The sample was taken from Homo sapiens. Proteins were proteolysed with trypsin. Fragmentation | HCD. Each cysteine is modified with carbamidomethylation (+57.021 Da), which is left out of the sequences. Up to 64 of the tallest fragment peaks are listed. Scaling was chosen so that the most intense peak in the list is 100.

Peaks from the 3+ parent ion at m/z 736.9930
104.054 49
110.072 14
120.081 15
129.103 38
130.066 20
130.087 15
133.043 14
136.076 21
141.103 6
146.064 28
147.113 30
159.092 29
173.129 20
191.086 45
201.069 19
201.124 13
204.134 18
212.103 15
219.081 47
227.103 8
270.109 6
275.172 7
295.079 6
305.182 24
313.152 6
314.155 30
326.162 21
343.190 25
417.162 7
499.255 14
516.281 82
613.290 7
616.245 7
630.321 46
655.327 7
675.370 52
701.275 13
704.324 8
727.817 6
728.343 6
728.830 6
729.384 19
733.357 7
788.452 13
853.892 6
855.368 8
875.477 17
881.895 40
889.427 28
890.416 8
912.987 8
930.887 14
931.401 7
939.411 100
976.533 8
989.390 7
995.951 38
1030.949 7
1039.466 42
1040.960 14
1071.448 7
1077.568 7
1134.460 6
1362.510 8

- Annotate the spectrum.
  147.11 = y1 +K, 204.13 = y2 +G, 305.18 = y3 +T, 516.28 = y5 +PN, 630.32 = y6 +N, 729.38 = y7 +V, 889.43 = y8 +C, 881.90 = y15²⁺, 939.41 = y16²⁺ +N[+0.9840], 995.95 = y17²⁺ +L, 1039.47 = y18²⁺ +S, 219.08 = b2 +MS, 1134.46 = b10, 129.10 = y1-H2O, 130.09 = y1-NH3, 499.26 = y5-NH3, 613.29 = y6-NH3, 930.89 = y16-NH3²⁺, 1030.95 = y18-NH3²⁺, 201.07 = b2-H2O, 314.16 = b3-H2O, 191.09 = a2, 173.13 = int SL-CO, 201.12 = int SL, 212.10 = int NP, 313.15 = int PNT, 104.05 = imm. M, 133.04 = imm. C(cam), 159.09 = imm. W

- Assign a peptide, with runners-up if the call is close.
  - MSLN[+0.9840]GQRGECWCVNPNTGK | 0.99

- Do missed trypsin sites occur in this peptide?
  Missed cleavage count: 1; located after R7.